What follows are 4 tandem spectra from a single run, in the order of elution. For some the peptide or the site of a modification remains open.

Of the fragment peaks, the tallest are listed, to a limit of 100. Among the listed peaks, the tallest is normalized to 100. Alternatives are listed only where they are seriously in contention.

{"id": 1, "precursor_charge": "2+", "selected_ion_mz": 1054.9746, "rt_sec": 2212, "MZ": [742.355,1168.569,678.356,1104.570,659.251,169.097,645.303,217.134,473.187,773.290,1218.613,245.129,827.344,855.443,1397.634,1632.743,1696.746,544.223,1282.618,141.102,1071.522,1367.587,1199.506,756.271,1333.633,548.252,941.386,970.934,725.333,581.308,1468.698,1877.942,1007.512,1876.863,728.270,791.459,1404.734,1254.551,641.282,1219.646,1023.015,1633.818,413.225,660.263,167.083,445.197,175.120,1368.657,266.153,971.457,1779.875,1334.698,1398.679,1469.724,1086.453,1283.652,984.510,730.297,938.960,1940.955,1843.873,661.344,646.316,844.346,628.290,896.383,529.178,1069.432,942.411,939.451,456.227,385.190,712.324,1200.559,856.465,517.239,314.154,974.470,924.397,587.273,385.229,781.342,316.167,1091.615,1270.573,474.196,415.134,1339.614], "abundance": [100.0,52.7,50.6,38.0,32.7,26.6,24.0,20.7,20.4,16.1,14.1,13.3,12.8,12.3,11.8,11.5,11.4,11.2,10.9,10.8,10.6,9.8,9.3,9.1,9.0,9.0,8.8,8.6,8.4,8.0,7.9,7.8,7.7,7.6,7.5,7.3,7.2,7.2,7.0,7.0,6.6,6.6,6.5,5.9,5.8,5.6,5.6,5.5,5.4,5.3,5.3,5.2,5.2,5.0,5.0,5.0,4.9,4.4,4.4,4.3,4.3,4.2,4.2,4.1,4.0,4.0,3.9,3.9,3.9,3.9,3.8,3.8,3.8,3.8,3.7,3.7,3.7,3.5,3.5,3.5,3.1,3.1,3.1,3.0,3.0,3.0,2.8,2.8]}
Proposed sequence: PAPFC[+125.0477]ADNPSELPPPM[+15.9949]ER
ID confidence: 90%
Taxon: Homo sapiens
Annotated peaks: 175.120 = y1+, 548.252 = y4+, 645.303 = y5+, 742.355 = y6+, 855.443 = y7+, 1071.522 = y9+, 1168.569 = y10+, 1282.618 = y11+, 1397.634 = y12+, 1468.698 = y13+, 1696.746 = y14+, 970.934 = y16++, 169.097 = b2+, 266.153 = b3+, 413.225 = b4+, 641.282 = b5+, 712.324 = b6+, 827.344 = b7+, 941.386 = b8+, 1367.587 = b12+, 581.308 = y5-CH4SO+, 628.290 = y5-NH3+, 678.356 = y6-CH4SO+, 725.333 = y6-NH3+, 1104.570 = y10-CH4SO+, 1218.613 = y11-CH4SO+, 1632.743 = y14-CH4SO+, 1876.863 = y16-CH4SO+, 141.102 = a2+, 1339.614 = a12+, 217.134 = int(PF-CO), 245.129 = int(PF), 316.167 = int(APF), 473.187 = int(PFC[+125.0477]), 529.178 = int(C[+125.0477]ADN), 544.223 = int(APFC[+125.0477]), 659.251 = int(PFC[+125.0477]AD)

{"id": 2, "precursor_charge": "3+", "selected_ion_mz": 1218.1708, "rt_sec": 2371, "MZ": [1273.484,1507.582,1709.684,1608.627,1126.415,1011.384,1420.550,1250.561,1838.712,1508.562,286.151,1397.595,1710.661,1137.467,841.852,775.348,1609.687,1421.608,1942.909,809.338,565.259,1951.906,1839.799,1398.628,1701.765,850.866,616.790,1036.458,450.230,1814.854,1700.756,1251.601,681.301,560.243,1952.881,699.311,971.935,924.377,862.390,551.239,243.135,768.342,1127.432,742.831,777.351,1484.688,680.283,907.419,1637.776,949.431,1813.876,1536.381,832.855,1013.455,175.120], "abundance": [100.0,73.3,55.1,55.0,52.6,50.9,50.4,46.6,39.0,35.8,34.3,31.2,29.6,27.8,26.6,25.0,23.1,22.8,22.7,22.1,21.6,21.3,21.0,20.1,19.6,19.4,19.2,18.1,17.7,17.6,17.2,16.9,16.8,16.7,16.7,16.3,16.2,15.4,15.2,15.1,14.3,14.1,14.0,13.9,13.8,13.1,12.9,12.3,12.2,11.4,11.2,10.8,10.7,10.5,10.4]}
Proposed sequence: REPGGYDSSSTLM(+15.99)SSELETTSFFDSDEDDSTSR at M+1
ID confidence: 99%
Bond coverage: 20 of 32 | Taxon: Homo sapiens
Annotated peaks: 175.120 = y1+, 450.230 = y4+, 565.259 = y5+, 680.283 = y6+, 809.338 = y7+, 1011.384 = y9+, 1126.415 = y10+, 1273.484 = y11+, 1420.550 = y12+, 1507.582 = y13+, 1608.627 = y14+, 1709.684 = y15+, 1838.712 = y16+, 286.151 = b2+, 775.348 = b7+, 1137.467 = b11+, 1250.561 = b12+, 1397.595 = b13+, 699.311 = b13++, 742.831 = b14++, 850.866 = b16++, 971.935 = b18++, 560.243 = b11-H2O++, 616.790 = b12-H2O++, 841.852 = b16-H2O++, 1013.455 = b19-H2O++, 243.135 = int(EL)

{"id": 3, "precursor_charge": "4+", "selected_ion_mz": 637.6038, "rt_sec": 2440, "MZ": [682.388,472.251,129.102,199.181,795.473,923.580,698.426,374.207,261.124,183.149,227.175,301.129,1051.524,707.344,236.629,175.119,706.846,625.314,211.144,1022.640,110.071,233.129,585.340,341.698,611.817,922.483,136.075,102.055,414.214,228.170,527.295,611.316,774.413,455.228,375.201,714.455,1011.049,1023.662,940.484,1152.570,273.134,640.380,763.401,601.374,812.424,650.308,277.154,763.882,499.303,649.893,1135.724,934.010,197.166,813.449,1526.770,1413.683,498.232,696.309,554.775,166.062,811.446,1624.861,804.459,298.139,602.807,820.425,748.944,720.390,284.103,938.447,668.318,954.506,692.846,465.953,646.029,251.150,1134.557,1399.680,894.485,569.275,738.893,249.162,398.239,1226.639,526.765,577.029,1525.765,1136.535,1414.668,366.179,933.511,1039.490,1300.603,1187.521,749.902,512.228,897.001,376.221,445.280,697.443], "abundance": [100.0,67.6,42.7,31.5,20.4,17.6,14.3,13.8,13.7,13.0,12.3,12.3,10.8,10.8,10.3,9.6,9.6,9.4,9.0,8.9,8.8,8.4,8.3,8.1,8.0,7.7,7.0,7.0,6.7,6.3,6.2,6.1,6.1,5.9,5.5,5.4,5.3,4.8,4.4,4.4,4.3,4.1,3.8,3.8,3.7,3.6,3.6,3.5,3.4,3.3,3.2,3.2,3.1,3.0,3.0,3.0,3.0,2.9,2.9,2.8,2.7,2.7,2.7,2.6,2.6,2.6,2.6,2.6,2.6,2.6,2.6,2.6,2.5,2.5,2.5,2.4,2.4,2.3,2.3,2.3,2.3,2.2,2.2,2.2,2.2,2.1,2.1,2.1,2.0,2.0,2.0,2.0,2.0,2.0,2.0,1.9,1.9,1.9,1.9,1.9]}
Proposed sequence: IIYHLDGQE(-18.01)TPYLVKLPLPAER
ID confidence: 90%
Bond coverage: 18 of 21 | Taxon: Homo sapiens
Annotated peaks: 175.119 = y1+, 375.201 = y3+, 472.251 = y4+, 236.629 = y4++, 585.340 = y5+, 682.388 = y6+, 341.698 = y6++, 795.473 = y7+, 398.239 = y7++, 923.580 = y8+, 1022.640 = y9+, 1135.724 = y10+, 649.893 = y11++, 698.426 = y12++, 465.953 = y12+++, 748.944 = y13++, 804.459 = y14++, 897.001 = y16++, 954.506 = y17++, 1011.049 = y18++, 774.413 = y20+++, 227.175 = b2+, 527.295 = b4+, 640.380 = b5+, 812.424 = b7+, 940.484 = b8+, 1051.524 = b9+, 1152.570 = b10+, 625.314 = b11++, 706.846 = b12++, 1525.765 = b13+, 763.401 = b13++, 1624.861 = b14+, 933.511 = b16++, 455.228 = y4-NH3+, 922.483 = b8-H2O+, 1134.557 = b10-H2O+, 199.181 = a2+, 499.303 = a4+, 183.149 = int(LP-CO), 211.144 = int(LP), 228.170 = int(VK), 233.129 = int(PY-CO), 251.150 = int(HL), 261.124 = int(PY), 273.134 = int(YH-CO), 277.154 = int(IY), 298.139 = int(PAE), 301.129 = int(YH), 366.179 = int(HLD), 374.207 = int(PYL), 376.221 = int(YLV), 414.214 = int(IYH), 601.374 = int(PYLVK), 714.455 = int(PYLVKL), 102.055 = imm E, 110.071 = imm H, 136.075 = imm Y, 707.344 = b12++ isotope, 934.010 = b16++ isotope, 1526.770 = b13+ isotope

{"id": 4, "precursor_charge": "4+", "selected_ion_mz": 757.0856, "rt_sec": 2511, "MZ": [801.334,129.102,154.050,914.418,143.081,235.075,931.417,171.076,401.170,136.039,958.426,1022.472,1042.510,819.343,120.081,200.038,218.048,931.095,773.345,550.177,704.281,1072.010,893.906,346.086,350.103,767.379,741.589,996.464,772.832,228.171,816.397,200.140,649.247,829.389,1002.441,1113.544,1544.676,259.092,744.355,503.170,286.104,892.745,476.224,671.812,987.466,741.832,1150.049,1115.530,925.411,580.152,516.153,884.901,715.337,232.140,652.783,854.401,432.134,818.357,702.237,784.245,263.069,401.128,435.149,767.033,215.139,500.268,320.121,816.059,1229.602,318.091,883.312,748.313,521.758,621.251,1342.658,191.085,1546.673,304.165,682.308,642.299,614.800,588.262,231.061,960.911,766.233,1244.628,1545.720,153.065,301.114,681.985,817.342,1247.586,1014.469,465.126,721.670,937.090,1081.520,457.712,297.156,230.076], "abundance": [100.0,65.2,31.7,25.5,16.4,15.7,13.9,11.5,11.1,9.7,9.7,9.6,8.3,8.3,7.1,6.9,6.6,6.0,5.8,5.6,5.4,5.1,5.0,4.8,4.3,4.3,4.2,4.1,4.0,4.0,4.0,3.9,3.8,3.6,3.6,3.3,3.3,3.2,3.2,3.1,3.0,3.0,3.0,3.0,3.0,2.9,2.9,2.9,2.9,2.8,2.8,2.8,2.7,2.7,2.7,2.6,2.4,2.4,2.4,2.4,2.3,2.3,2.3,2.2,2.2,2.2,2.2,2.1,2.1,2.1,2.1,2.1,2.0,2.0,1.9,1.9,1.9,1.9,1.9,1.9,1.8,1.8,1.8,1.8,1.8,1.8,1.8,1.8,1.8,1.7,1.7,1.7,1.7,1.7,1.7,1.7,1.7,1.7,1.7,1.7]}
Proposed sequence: no reliable match

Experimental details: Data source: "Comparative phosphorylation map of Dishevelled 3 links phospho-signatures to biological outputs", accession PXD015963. Source organism: Homo sapiens. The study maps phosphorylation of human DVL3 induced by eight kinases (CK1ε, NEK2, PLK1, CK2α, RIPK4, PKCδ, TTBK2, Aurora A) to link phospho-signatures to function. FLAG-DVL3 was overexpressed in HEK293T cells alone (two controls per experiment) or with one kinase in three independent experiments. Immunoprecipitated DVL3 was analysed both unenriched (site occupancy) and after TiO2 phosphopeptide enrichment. Sample conditions: strain: HEK293T; material: cells, anti-FLAG immunoprecipitate (DVL3 gel band); genotype: FLAG-DVL3 overexpression; treatment: PKCδ co-expression; extract: unenriched digest. Cleaved with trypsin. Fragment spectra were generated by HCD and measured on LTQ Orbitrap Elite.